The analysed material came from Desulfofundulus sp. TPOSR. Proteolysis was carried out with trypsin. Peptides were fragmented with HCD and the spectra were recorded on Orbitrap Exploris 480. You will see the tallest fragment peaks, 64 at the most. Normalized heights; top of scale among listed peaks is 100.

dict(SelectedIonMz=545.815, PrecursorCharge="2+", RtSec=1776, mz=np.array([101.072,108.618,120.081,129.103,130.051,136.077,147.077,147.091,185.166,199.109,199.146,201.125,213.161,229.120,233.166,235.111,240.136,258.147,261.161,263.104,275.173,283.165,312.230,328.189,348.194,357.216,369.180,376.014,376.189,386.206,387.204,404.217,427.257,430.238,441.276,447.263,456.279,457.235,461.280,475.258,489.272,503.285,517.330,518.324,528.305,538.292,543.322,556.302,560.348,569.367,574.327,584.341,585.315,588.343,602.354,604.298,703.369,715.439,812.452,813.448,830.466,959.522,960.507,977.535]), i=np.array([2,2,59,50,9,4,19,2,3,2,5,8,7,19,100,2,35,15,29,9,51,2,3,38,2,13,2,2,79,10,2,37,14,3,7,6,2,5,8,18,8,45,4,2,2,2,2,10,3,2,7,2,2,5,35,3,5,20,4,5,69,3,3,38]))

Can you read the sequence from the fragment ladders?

Neutral precursor mass: 1089.615 Da, from m/z 545.815 at charge 2+.

y ladder from the C-terminus, baseline water + proton = 19.018:
y1 147.077: +128.059 = Q
y2 275.173: +128.096 = K
y3 404.217: +129.044 = E
y4 503.285: +99.068 = V
y5 602.354: +99.069 = V
y6 715.439: +113.085 = L/I
y7 830.466: +115.027 = D
y8 977.535: +147.069 = F
How far from the last y ion to MH+? 113.09 = L/I

b series, read from the N-terminus, beginning at a proton (1.007):
b2 261.161: +260.154 = a gap that could be F + L/I
b3 376.189: +115.028 = D
b4 489.272: +113.083 = L/I
b5 588.343: +99.071 = V

Sequence matched: IFDLVVEKQ (theoretical mass 1089.607 Da). The masses do not tell L from I, so that choice is not read from the ladders.

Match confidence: very high
Fragment annotation:
| m/z | ion |
|---|---|
| 101.07 | imm. Q |
| 120.08 | imm. F |
| 130.05 | y_1-NH3 |
| 147.08 | y_1 |
| 185.17 | int. LV-CO |
| 199.15 | int. VV |
| 201.13 | int. DL-CO |
| 213.16 | int. LV |
| 229.12 | int. DL |
| 233.17 | a_2 |
| 235.11 | int. FD-CO |
| 258.15 | y_2-NH3 |
| 261.16 | b_2 |
| 263.10 | int. FD |
| 275.17 | y_2 |
| 312.23 | int. LVV |
| 328.19 | int. DLV |
| 348.19 | a_3 |
| 357.22 | int. VEK |
| 376.19 | b_3 |
| 386.21 | y_3-H2O |
| 404.22 | y_3 |
| 427.26 | int. DLVV |
| 441.28 | int. LVVE |
| 461.28 | a_4 |
| 475.26 | int. FDLV |
| 489.27 | b_4 |
| 503.29 | y_4 |
| 560.35 | a_5 |
| 584.34 | y_5-H2O |
| 588.34 | b_5 |
| 602.35 | y_5 |
| 715.44 | y_6 |
| 812.45 | y_7-H2O |
| 830.47 | y_7 |
| 959.52 | y_8-H2O |
| 960.51 | y_8-NH3 |
| 977.54 | y_8 |